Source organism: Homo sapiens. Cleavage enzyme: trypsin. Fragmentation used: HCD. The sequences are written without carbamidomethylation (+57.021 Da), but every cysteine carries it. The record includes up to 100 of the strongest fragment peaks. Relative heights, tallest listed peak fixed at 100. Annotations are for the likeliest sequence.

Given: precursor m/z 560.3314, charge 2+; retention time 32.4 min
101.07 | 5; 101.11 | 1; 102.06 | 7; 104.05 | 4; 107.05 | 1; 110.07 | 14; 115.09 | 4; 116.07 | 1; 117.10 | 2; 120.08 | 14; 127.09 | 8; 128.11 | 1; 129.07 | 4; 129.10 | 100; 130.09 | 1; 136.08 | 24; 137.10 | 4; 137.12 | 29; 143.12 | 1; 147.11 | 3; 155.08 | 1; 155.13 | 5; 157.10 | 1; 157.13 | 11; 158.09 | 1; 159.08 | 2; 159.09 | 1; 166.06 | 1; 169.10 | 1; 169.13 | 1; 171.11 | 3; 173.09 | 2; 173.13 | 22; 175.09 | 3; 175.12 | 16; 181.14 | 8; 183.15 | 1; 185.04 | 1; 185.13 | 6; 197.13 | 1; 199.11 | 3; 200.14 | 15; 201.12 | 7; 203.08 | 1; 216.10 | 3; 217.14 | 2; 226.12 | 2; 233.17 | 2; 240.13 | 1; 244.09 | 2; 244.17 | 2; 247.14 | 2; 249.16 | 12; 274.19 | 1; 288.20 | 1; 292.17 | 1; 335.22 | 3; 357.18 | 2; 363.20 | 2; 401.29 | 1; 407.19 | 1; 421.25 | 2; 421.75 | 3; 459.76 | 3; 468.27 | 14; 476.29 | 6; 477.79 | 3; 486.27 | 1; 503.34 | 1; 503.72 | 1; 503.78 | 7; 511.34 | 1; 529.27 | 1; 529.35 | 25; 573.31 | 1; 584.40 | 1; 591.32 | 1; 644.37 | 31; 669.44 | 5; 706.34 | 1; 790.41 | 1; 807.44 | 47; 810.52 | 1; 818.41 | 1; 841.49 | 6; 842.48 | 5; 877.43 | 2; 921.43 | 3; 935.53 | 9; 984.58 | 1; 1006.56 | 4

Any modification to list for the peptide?
Yes, the peptide carries deamidation on N5.

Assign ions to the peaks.
101.07 (immonium Q) | 101.11 (immonium K) | 136.08 (immonium Y) | 157.13 (a2+) | 158.09 (y1-NH3+) | 175.12 (y1+) | 185.13 (b2+) | 288.20 (y2+) | 357.18 (internal N[Deamidated]QL) | 363.20 (internal AKY) | 401.29 (y3+) | 407.19 (internal KYN[Deamidated]) | 459.76 (y7-NH3++) | 468.27 (y7++) | 476.29 (b4+) | 503.78 (y8++) | 511.34 (y4-H2O+) | 529.35 (y4+) | 591.32 (b5+) | 644.37 (y5+) | 790.41 (y6-NH3+) | 807.44 (y6+) | 935.53 (y7+) | 1006.56 (y8+)

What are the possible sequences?
1) LAKYN[Deamidated]QLLR: 99%

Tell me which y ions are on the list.
y1, y2, y3, y4, y5, y6, y7 and y8.